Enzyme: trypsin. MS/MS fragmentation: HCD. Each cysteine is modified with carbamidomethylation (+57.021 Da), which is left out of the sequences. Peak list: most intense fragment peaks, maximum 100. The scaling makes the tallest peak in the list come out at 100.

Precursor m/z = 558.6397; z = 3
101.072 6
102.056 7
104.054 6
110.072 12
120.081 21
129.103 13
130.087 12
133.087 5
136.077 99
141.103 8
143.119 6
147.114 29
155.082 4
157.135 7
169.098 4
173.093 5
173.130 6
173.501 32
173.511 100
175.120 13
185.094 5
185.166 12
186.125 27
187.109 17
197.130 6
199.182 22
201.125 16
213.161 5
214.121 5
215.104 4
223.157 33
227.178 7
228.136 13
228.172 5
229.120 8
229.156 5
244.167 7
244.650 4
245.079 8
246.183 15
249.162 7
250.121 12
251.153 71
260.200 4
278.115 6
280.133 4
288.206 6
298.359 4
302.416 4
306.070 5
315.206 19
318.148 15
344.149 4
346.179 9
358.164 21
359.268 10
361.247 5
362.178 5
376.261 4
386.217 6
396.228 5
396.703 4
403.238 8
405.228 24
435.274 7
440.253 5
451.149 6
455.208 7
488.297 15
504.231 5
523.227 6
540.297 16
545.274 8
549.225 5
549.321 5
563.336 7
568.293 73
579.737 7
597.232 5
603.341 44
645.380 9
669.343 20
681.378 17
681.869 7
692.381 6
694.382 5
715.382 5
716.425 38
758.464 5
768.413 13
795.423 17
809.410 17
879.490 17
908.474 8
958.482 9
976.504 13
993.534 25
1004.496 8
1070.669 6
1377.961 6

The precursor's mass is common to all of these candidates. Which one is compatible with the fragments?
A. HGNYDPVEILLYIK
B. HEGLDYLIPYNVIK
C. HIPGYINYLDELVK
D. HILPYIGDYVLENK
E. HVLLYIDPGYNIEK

C.

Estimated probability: 99%
Interpreted peaks: immonium E at 102.056, immonium H at 110.072, y1-H2O+ at 129.103, y1-NH3+ at 130.087, immonium Y at 136.077, y1+ at 147.114, PG internal at 155.082, LV-CO internal at 185.166, LD-CO internal at 201.125, LV internal at 213.161, a2+ at 223.157, IN internal at 228.136, y2-H2O+ at 228.172, LD internal at 229.120, y2-NH3+ at 229.156, DE internal at 245.079, y2+ at 246.183, NY-CO internal at 250.121, b2+ at 251.153, NY internal at 278.115, PGY internal at 318.148, LDE internal at 358.164, y3+ at 359.268, b4+ at 405.228, y7++ at 440.253, a5+ at 540.297, PGYIN internal at 545.274, b5+ at 568.293, y5+ at 603.341, b6+ at 681.378, y6+ at 716.425, b7+ at 795.423, y7+ at 879.490, b8+ at 958.482, y8-NH3+ at 976.504, y8+ at 993.534